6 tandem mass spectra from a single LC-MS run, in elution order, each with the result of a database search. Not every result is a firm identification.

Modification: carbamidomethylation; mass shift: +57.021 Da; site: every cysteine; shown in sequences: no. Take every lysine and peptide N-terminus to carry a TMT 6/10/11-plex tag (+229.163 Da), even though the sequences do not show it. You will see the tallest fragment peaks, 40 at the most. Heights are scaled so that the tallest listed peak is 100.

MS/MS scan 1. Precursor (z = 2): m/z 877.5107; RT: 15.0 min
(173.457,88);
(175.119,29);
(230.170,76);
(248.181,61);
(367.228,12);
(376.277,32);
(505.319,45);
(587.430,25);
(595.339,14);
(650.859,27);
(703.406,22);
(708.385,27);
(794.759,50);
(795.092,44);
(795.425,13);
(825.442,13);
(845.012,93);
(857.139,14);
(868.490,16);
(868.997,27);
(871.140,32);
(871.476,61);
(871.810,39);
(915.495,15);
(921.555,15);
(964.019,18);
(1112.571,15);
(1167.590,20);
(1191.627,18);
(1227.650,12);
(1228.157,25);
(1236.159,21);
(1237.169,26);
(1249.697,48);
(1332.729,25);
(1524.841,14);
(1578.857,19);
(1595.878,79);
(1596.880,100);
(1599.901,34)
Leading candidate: KGYNVNDEK
P(correct): 98%
Calculated mass: 1752.9979 Da
Precursor error: +5.1 ppm
Explained intensity: 21%
Source protein: Brain acid soluble protein 1 (BASP1, P80723)
Location: 10-18
Protein's organism: Homo sapiens
Neutral mass: 1753.007 Da
Stretches of unproven order: G2-N4, V5-D7
Explained peaks:
(173.457,88) [none];
(175.119,29) [none];
(230.170,76) [whole tag];
(248.181,61) [none];
(367.228,12) [none];
(376.277,32) [y1];
(505.319,45) [y2];
(587.430,25) [b1];
(595.339,14) [none];
(650.859,27) [none];
(703.406,22) [none];
(708.385,27) [none];
(794.759,50) [none];
(795.092,44) [none];
(795.425,13) [none];
(825.442,13) [none];
(845.012,93) [none];
(857.139,14) [none];
(868.490,16) [none];
(868.997,27) [parent-NH3^2];
(871.140,32) [none];
(871.476,61) [none];
(871.810,39) [none];
(915.495,15) [none];
(921.555,15) [b4];
(964.019,18) [none];
(1112.571,15) [none];
(1167.590,20) [y8];
(1191.627,18) [none];
(1227.650,12) [none];
(1228.157,25) [none];
(1236.159,21) [none];
(1237.169,26) [none];
(1249.697,48) [b7];
(1332.729,25) [none];
(1524.841,14) [none];
(1578.857,19) [none];
(1595.878,79) [none];
(1596.880,100) [none];
(1599.901,34) [none]

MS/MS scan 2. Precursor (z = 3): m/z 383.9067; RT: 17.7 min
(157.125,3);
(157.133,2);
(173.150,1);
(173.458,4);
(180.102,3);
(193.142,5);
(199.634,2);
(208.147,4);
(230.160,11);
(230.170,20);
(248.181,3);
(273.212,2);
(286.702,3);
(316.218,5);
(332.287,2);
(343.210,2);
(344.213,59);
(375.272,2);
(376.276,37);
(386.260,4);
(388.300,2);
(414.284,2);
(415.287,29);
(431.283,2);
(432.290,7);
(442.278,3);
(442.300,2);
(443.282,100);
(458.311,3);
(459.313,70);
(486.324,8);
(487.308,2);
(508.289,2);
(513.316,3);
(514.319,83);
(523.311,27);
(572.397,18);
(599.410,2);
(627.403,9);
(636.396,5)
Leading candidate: AAAALM[+15.9949]K
P(correct): 90%
Calculated mass: 1148.6993 Da
Precursor error: -0.9 ppm
Explained intensity: 74%
Source protein: Inactive rhomboid protein 1 (RHBDF1, Q96CC6)
Location: 218-224
Protein's organism: Homo sapiens
Neutral mass: 1148.698 Da
Stretches of unproven order: A1-A3
Explained peaks:
(157.125,3) [none];
(157.133,2) [none];
(173.150,1) [none];
(173.458,4) [none];
(180.102,3) [none];
(193.142,5) [none];
(199.634,2) [none];
(208.147,4) [none];
(230.160,11) [none];
(230.170,20) [whole tag];
(248.181,3) [none];
(273.212,2) [a1];
(286.702,3) [none];
(316.218,5) [none];
(332.287,2) [none];
(343.210,2) [none];
(344.213,59) [none];
(375.272,2) [none];
(376.276,37) [y1];
(386.260,4) [none];
(388.300,2) [none];
(414.284,2) [none];
(415.287,29) [a3];
(431.283,2) [none];
(432.290,7) [none];
(442.278,3) [none];
(442.300,2) [none];
(443.282,100) [b3];
(458.311,3) [none];
(459.313,70) [y2-CH4SO];
(486.324,8) [a4];
(487.308,2) [none];
(508.289,2) [none];
(513.316,3) [none];
(514.319,83) [b4];
(523.311,27) [y2];
(572.397,18) [y3-CH4SO];
(599.410,2) [a5];
(627.403,9) [b5];
(636.396,5) [y3]

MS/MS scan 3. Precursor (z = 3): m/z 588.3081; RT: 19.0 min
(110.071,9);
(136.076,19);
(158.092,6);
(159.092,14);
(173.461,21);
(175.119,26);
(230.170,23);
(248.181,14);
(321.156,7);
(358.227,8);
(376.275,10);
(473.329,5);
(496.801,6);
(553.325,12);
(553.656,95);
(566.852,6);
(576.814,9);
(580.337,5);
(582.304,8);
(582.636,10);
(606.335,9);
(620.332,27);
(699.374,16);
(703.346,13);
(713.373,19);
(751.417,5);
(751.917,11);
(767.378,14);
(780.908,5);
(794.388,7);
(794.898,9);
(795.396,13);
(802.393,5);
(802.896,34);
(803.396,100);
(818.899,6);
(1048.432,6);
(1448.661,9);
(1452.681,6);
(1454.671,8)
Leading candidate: QKGGYCSWYR
P(correct): 99%
Calculated mass: 1761.9027 Da
Precursor error: -0.1 ppm
Explained intensity: 35%
Source protein: Metalloproteinase inhibitor 3 (TIMP3, P35625)
Location: 187-196
Protein's organism: Homo sapiens
Neutral mass: 1761.902 Da
Stretches of unproven order: G3-Y5
Explained peaks:
(110.071,9) [none];
(136.076,19) [immonium Y];
(158.092,6) [y1-NH3];
(159.092,14) [immonium W];
(173.461,21) [none];
(175.119,26) [y1];
(230.170,23) [whole tag];
(248.181,14) [none];
(321.156,7) [y2-NH3];
(358.227,8) [b1];
(376.275,10) [none];
(473.329,5) [none];
(496.801,6) [b5^2];
(553.325,12) [none];
(553.656,95) [none];
(566.852,6) [none];
(576.814,9) [b6^2];
(580.337,5) [none];
(582.304,8) [parent-H2O^3];
(582.636,10) [parent-NH3^3];
(606.335,9) [none];
(620.332,27) [b7^2];
(699.374,16) [none];
(703.346,13) [y9^2];
(713.373,19) [b8^2];
(751.417,5) [none];
(751.917,11) [none];
(767.378,14) [none];
(780.908,5) [none];
(794.388,7) [none];
(794.898,9) [b9^2];
(795.396,13) [b9^2 M+1];
(802.393,5) [none];
(802.896,34) [none];
(803.396,100) [none];
(818.899,6) [none];
(1048.432,6) [y8];
(1448.661,9) [none];
(1452.681,6) [none];
(1454.671,8) [none]

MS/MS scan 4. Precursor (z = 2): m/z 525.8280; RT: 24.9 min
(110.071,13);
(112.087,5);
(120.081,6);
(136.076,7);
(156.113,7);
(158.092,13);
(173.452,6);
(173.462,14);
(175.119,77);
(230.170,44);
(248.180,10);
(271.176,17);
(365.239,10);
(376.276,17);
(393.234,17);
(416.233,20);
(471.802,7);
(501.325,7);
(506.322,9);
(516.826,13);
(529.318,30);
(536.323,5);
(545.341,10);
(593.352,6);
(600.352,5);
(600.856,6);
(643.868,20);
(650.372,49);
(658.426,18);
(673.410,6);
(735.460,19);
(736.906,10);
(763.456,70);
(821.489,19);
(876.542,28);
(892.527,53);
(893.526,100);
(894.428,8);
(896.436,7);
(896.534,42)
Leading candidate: YISGILR
P(correct): 50%
Lower-ranked matches: YISGLLR, 50%
I/L variants: identical fragment masses.
Neutral mass: 1049.641 Da
Explained peaks, assuming the first:
(110.071,13) [none];
(112.087,5) [immonium R-NH3];
(120.081,6) [none];
(136.076,7) [immonium Y];
(156.113,7) [none];
(158.092,13) [y1-NH3];
(173.452,6) [none];
(173.462,14) [none];
(175.119,77) [y1];
(230.170,44) [whole tag];
(248.180,10) [none];
(271.176,17) [y2-NH3];
(365.239,10) [a1];
(376.276,17) [none];
(393.234,17) [b1];
(416.233,20) [none];
(471.802,7) [none];
(501.325,7) [none];
(506.322,9) [b2];
(516.826,13) [parent-H2O^2];
(529.318,30) [none];
(536.323,5) [none];
(545.341,10) [y5];
(593.352,6) [b3];
(600.352,5) [none];
(600.856,6) [none];
(643.868,20) [none];
(650.372,49) [b4];
(658.426,18) [y6];
(673.410,6) [none];
(735.460,19) [a5];
(736.906,10) [none];
(763.456,70) [b5];
(821.489,19) [none];
(876.542,28) [b6];
(892.527,53) [none];
(893.526,100) [none];
(894.428,8) [none];
(896.436,7) [none];
(896.534,42) [none]

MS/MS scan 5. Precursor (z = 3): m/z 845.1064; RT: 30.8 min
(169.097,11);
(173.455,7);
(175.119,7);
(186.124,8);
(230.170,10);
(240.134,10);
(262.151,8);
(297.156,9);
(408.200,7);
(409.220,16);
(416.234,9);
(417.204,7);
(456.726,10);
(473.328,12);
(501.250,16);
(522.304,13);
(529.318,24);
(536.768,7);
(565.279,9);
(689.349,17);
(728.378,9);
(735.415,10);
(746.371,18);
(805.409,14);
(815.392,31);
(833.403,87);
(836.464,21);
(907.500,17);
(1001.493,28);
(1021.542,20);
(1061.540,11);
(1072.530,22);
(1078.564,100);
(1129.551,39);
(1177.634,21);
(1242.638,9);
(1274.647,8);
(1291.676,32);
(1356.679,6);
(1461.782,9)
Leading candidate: DAICGSPAAGLNVGNATNVIFSR
P(correct): 99%
Calculated mass: 2532.2958 Da
Precursor error: +0.6 ppm
Explained intensity: 87%
Source protein: Cilia- and flagella-associated protein 52 (CFAP52, Q8N1V2)
Location: 146-168
Protein's organism: Homo sapiens
Neutral mass: 2532.297 Da
Stretches of unproven order: D1-A2, P7-A8, N18-V19
Explained peaks:
(169.097,11) [internal PA];
(173.455,7) [none];
(175.119,7) [y1];
(186.124,8) [none];
(230.170,10) [whole tag];
(240.134,10) [internal PAA];
(262.151,8) [y2];
(297.156,9) [internal PAAG];
(408.200,7) [none];
(409.220,16) [y3];
(416.234,9) [b2];
(417.204,7) [none];
(456.726,10) [none];
(473.328,12) [none];
(501.250,16) [none];
(522.304,13) [y4];
(529.318,24) [b3];
(536.768,7) [none];
(565.279,9) [none];
(689.349,17) [b4];
(728.378,9) [none];
(735.415,10) [y6];
(746.371,18) [b5];
(805.409,14) [a6];
(815.392,31) [b6-H2O];
(833.403,87) [b6];
(836.464,21) [y7];
(907.500,17) [y8];
(1001.493,28) [b8];
(1021.542,20) [y9];
(1061.540,11) [y10-NH3];
(1072.530,22) [b9];
(1078.564,100) [y10];
(1129.551,39) [b10];
(1177.634,21) [y11];
(1242.638,9) [b11];
(1274.647,8) [y12-NH3];
(1291.676,32) [y12];
(1356.679,6) [b12];
(1461.782,9) [y14]

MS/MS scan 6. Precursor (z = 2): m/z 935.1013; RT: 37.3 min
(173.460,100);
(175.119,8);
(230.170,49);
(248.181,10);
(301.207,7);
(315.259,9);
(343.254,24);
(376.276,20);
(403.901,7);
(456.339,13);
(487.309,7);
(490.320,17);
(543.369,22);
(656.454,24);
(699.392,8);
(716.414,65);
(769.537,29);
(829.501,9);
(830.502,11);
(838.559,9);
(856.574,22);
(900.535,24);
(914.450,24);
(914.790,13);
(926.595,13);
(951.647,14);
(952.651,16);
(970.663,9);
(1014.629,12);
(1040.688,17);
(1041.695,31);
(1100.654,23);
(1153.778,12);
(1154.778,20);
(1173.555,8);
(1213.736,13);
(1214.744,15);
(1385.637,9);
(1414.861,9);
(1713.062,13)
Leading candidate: LLSLISIALPENK
P(correct): 90%
Calculated mass: 1868.1752 Da
Precursor error: +6.9 ppm
Explained intensity: 59%
Source protein: E3 ubiquitin-protein ligase HUWE1 (HUWE1, Q7Z6Z7)
Location: 3456-3468
Protein's organism: Homo sapiens
Neutral mass: 1868.188 Da
Stretches of unproven order: P10-E11
Explained peaks:
(173.460,100) [none];
(175.119,8) [none];
(230.170,49) [whole tag];
(248.181,10) [none];
(301.207,7) [none];
(315.259,9) [a1];
(343.254,24) [b1];
(376.276,20) [y1];
(403.901,7) [none];
(456.339,13) [b2];
(487.309,7) [none];
(490.320,17) [y2];
(543.369,22) [b3];
(656.454,24) [b4];
(699.392,8) [y4-NH3];
(716.414,65) [y4];
(769.537,29) [b5];
(829.501,9) [y5];
(830.502,11) [none];
(838.559,9) [b6-H2O];
(856.574,22) [b6];
(900.535,24) [y6];
(914.450,24) [none];
(914.790,13) [none];
(926.595,13) [none];
(951.647,14) [b7-H2O];
(952.651,16) [b7-H2O M+1];
(970.663,9) [none];
(1014.629,12) [none];
(1040.688,17) [b8];
(1041.695,31) [none];
(1100.654,23) [y8];
(1153.778,12) [b9];
(1154.778,20) [none];
(1173.555,8) [none];
(1213.736,13) [y9];
(1214.744,15) [y9 M+1];
(1385.637,9) [none];
(1414.861,9) [none];
(1713.062,13) [none]

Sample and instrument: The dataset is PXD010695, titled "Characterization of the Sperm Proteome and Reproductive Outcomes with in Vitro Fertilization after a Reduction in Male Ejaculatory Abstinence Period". The biological source of the sample is Homo sapiens. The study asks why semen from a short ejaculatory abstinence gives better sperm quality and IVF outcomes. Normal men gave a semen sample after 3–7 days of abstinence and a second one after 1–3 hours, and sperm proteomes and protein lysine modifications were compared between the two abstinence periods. Recorded for this sample: material: sperm from semen; clinical group: normal. Digestion: trypsin. Measured on Orbitrap Fusion (HCD).